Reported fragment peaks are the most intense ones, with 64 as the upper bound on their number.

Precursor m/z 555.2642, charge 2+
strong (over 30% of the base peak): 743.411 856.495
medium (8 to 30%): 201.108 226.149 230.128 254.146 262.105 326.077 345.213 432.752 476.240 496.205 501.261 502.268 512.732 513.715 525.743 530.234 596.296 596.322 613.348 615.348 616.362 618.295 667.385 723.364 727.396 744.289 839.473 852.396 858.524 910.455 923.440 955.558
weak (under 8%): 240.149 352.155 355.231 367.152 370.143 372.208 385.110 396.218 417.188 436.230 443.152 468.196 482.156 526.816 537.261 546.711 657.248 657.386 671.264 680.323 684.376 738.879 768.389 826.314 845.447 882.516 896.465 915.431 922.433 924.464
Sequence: WAESVENFK 90%
Modified residues: none
Elemental formula: C51H72N12O16
Calculated mass: 1108.5189 Da
Error: -4.6 ppm
Intensity explained: 11%
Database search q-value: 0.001
Order taken from the database: S4-V5, E6-K9
Annotation: 230.128 a2; 537.261 y4; 723.364 y6; 852.396 y7; 923.440 y8

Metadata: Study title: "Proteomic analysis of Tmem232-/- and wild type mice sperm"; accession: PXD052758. The sample was taken from Mus musculus. The protease here was trypsin. The data come from timsTOF Pro. Fragment m/z values are singly charged equivalents where a charge could be assigned, and as recorded otherwise.